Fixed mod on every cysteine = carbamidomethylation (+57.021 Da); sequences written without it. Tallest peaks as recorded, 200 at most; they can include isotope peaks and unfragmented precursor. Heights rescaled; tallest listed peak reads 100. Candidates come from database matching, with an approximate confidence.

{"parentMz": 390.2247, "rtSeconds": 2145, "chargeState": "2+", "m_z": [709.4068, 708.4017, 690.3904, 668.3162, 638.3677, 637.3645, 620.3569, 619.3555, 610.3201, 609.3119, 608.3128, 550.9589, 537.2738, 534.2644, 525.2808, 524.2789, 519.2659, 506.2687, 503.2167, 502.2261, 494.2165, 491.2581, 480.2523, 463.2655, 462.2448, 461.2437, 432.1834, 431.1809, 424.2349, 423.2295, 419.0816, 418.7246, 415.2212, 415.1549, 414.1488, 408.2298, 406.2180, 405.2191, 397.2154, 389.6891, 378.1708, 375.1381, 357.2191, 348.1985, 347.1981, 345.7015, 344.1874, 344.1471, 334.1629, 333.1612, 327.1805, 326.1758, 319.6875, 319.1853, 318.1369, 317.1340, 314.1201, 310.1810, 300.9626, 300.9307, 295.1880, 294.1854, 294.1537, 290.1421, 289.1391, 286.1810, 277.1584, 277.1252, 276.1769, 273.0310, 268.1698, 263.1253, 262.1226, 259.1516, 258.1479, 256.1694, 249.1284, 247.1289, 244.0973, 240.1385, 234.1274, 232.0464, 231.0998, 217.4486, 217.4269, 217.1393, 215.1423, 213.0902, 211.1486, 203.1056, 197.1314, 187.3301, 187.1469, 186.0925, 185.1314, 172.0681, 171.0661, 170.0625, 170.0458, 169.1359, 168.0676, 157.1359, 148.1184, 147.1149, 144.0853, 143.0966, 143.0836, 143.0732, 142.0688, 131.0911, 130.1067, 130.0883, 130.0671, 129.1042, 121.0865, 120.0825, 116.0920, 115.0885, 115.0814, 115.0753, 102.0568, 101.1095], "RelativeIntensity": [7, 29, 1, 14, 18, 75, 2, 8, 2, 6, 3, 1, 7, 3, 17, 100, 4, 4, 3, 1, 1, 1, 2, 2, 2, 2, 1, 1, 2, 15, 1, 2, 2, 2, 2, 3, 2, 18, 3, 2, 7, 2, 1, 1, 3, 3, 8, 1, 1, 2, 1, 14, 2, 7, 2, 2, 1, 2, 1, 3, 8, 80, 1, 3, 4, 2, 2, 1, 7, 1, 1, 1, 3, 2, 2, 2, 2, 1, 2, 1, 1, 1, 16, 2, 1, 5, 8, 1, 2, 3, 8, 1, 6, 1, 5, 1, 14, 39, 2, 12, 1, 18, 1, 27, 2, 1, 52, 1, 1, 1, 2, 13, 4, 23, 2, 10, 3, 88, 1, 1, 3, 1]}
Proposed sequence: AAITEFK
Match confidence: high, 99%
Could also be: -
Modifications: none; Mass error: +15.8 ppm; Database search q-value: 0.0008; Observed mass: 778.435 Da; Order not fixed by the main ion series: none
Fragment annotation:
- 147.1149: y1
- 294.1854: y2
- 423.2295: y3
- 524.2789: y4
- 637.3645: y5
- 319.1853: y5^2
- 708.4017: y6
- 143.0836: b2
- 256.1694: b3
- 357.2191: b4
- 129.1042: y1-H2O
- 130.0883: y1-NH3
- 276.1769: y2-H2O
- 277.1584: y2-NH3
- 405.2191: y3-H2O
- 506.2687: y4-H2O
- 619.3555: y5-H2O
- 310.1810: y5-H2O^2
- 690.3904: y6-H2O
- 345.7015: y6-H2O^2
- 115.0885: a2
- 157.1359: internal AI-CO
- 185.1314: internal AI
- 187.1469: internal IT-CO
- 197.1314: internal IT-H2O
- 203.1056: internal TE-CO
- 213.0902: internal TE-H2O
- 215.1423: internal IT
- 231.0998: internal TE
- 268.1698: internal AIT-H2O
- 286.1810: internal AIT
- 326.1758: internal ITE-H2O
- 344.1874: internal ITE
- 378.1708: internal TEF
- 415.2212: internal AITE
- 491.2581: internal ITEF
- 101.1095: imm. K
- 102.0568: imm. E
- 120.0825: imm. F
- 116.0920: a2+i
- 121.0865: imm. F+i
- 130.1067: y1-H2O+i
- 131.0911: y1-NH3+i
- 144.0853: b2+i
- 148.1184: y1+i
- 295.1880: y2+i
- 319.6875: y5^2+i
- 327.1805: internal ITE-H2O+i
- 424.2349: y3+i
- 525.2808: y4+i
- 620.3569: y5-H2O+i
- 638.3677: y5+i
- 709.4068: y6+i

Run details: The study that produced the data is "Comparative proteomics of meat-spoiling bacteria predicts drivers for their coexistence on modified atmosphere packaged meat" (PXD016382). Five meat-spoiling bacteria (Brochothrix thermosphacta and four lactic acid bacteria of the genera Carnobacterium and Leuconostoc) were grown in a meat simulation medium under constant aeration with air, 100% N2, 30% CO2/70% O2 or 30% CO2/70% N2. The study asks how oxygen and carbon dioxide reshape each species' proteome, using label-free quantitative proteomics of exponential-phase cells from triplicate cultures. The sample: material: bacterial cells; medium: meat simulation medium; time: exponential growth phase. Digestion: trypsin. Acquisition: HCD on Q Exactive HF-X.